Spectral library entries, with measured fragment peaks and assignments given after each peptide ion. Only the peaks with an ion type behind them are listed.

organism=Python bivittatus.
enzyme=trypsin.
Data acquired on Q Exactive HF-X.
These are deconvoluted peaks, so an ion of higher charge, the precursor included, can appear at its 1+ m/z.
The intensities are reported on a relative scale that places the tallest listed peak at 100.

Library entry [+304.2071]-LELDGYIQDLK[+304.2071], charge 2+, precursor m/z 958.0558
136.08 / 6 <imm Y>
305.21 / 19 <whole tag>
390.30 / 7 <a1>
418.30 / 23 <b1>
451.32 / 36 <y1>
519.35 / 3 <a2>
547.34 / 20 <b2>
564.40 / 30 <y2>
632.43 / 1 <a3>
660.42 / 11 <b3>
679.43 / 15 <y3>
775.45 / 33 <b4>
789.48 / 1 <y4-18>
790.46 / 4 <y4-17>
807.49 / 15 <y4>
832.47 / 10 <b5>
920.57 / 11 <y5>
967.54 / 9 <a6>
995.54 / 23 <b6>
1080.63 / 1 <a7>
1083.64 / 2 <y6>
1108.62 / 16 <b7>
1140.66 / 25 <y7>
1236.68 / 8 <b8>
1255.69 / 9 <y8>
1334.68 / 2 <b9-17>
1351.71 / 24 <b9>
1368.77 / 6 <y9>
1464.79 / 7 <b10>
1497.81 / 6 <y10>
1915.10 / 100 <p>
Probability correct: 99%

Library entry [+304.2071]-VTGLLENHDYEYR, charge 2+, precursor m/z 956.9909
110.07 / 3 <imm H>
158.09 / 1 <y1-17>
175.12 / 9 <y1>
305.21 / 8 <whole tag>
321.16 / 2 <y2-17>
338.18 / 18 <y2>
376.29 / 12 <a1>
404.28 / 21 <b1>
467.22 / 2 <y3>
505.33 / 5 <b2>
562.35 / 5 <b3>
630.29 / 33 <y4>
647.44 / 3 <a4>
675.44 / 8 <b4>
728.29 / 1 <y5-17>
745.32 / 4 <y5>
788.52 / 5 <b5>
882.37 / 5 <y6>
917.56 / 6 <b6>
979.39 / 3 <y7-17>
996.42 / 12 <y7>
1031.60 / 4 <b7>
1125.46 / 5 <y8>
1140.67 / 1 <a8>
1168.67 / 1 <b8>
1238.54 / 7 <y9>
1283.69 / 14 <b9>
1351.63 / 3 <y10>
1408.65 / 8 <y11>
1446.75 / 3 <b10>
1492.67 / 2 <y12-17>
1509.70 / 21 <y12>
1547.80 / 1 <a11>
1575.80 / 7 <b11>
1738.86 / 1 <b12>
1912.97 / 100 <p>
Probability correct: 99%

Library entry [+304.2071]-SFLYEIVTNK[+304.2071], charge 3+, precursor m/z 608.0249
120.08 / 3 <imm F>
136.08 / 44 <imm Y>
173.13 / 3 <int VT-28>
185.16 / 4 <int IV-28>
201.12 / 4 <int VT>
213.16 / 2 <int IV>
215.14 / 2 <int EI-28>
216.10 / 2 <int TN>
243.13 / 2 <int EI>
265.12 / 1 <int YE-28>
293.11 / 13 <int YE>
305.21 / 12 <whole tag>
333.71 / 1 <y3(2+)>
374.24 / 2 <y4-18(2+)>
392.25 / 5 <b1>
406.20 / 1 <int LYE>
451.32 / 26 <y1>
511.32 / 2 <a2>
521.31 / 2 <b2-18>
539.32 / 18 <b2>
548.34 / 5 <y2-17>
565.36 / 30 <y2>
624.40 / 6 <a3>
648.40 / 2 <y3-18>
649.38 / 6 <y3-17>
652.40 / 68 <b3>
666.41 / 46 <y3>
747.47 / 1 <y4-18>
748.45 / 2 <y4-17>
765.48 / 13 <y4>
787.47 / 5 <a4>
815.46 / 45 <b4>
878.56 / 1 <y5>
916.51 / 7 <a5>
944.50 / 100 <b5>
1029.59 / 2 <a6>
1057.59 / 13 <b6>
Probability correct: 99%

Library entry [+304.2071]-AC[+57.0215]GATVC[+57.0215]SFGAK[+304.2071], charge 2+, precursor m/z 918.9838
305.21 / 55 <whole tag>
348.26 / 28 <a1>
376.25 / 88 <b1>
451.32 / 100 <y1>
508.29 / 13 <a2>
522.36 / 31 <y2>
536.28 / 37 <b2>
579.38 / 87 <y3>
593.30 / 23 <b3>
636.35 / 20 <a4>
664.34 / 59 <b4>
726.45 / 42 <y4>
747.38 / 16 <b5-18>
765.39 / 84 <b5>
813.48 / 54 <y5>
836.46 / 15 <a6>
846.45 / 30 <b6-18>
864.46 / 62 <b6>
909.98 / 12 <p-18(2+)>
973.51 / 87 <y6>
1024.49 / 45 <b7>
1072.58 / 38 <y7>
1093.51 / 12 <b8-18>
1111.52 / 21 <b8>
1173.63 / 34 <y8>
1230.59 / 14 <a9>
1240.58 / 19 <b9-18>
1244.66 / 11 <y9>
1258.59 / 22 <b9>
1301.69 / 28 <y10>
1315.61 / 28 <b10>
1386.65 / 33 <b11>
1461.71 / 45 <y11>
Probability correct: 99%

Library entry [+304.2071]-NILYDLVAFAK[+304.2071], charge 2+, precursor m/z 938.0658
120.08 / 13 <imm F>
136.08 / 15 <imm Y>
305.21 / 24 <whole tag>
419.26 / 62 <b1>
451.32 / 100 <y1>
504.35 / 20 <a2>
522.36 / 45 <y2>
532.34 / 52 <b2>
617.43 / 5 <a3>
645.43 / 53 <b3>
669.43 / 41 <y3>
740.46 / 54 <y4>
808.49 / 22 <b4>
839.53 / 24 <y5>
923.51 / 45 <b5>
952.61 / 12 <y6>
953.62 / 13 <y6 M+1>
1036.60 / 57 <b6>
1135.67 / 50 <b7>
1206.71 / 34 <b8>
Probability correct: 99%